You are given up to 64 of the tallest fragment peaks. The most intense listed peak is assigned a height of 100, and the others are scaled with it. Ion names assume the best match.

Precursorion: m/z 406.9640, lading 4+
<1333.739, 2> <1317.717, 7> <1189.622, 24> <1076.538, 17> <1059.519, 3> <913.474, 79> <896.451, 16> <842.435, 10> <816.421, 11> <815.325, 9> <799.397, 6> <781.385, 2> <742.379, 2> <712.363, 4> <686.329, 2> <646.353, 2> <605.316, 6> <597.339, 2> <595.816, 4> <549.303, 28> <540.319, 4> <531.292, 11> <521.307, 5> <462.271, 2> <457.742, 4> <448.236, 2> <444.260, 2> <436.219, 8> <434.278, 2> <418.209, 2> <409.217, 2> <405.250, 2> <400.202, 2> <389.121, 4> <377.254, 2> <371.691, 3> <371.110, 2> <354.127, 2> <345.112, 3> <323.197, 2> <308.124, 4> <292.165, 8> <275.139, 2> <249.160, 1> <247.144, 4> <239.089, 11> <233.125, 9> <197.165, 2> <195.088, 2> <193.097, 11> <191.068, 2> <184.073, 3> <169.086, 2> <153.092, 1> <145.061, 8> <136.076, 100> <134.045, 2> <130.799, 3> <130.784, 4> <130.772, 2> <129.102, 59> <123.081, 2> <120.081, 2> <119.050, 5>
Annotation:
y3 409.22
y7 816.42
y8 913.47
y9 1076.54
y10 1189.62
y11 1317.72
b2 145.06
b3 308.12
b4 436.22
b5 549.30
b6 712.36
y5-NH3 605.32
y6-NH3 742.38
y6-NH3++ 371.69
y7-NH3 799.40
y7-NH3++ 400.20
y8-NH3 896.45
y9-NH3 1059.52
b4-H2O 418.21
b5-H2O 531.29
a5 521.31
internal-GH 195.09
internal-YK 292.17
internal-YKI 405.25
internal-GYKI 462.27
Imm-Y 136.08
Assignment: SGYKIYPGHGRRYA
Certainty: 99%
Modifications: none
Molecular formula: C74H109N23O19
Matched intensity: 66%
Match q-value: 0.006
From protein: Large ribosomal subunit protein eL24 (RPL24, P83731)
Protein positions: 9-22
Order taken from the database: S1-G2, G8-R11, R12-A14

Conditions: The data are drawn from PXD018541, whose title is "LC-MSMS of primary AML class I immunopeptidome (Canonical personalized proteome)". The origin of the sample is Homo sapiens. Recorded for this sample: material: leukemic blasts; clinical group: acute myeloid leukemia; extract: MHC class I peptides. Undigested sample; no protease applied. The data come from Q Exactive HF.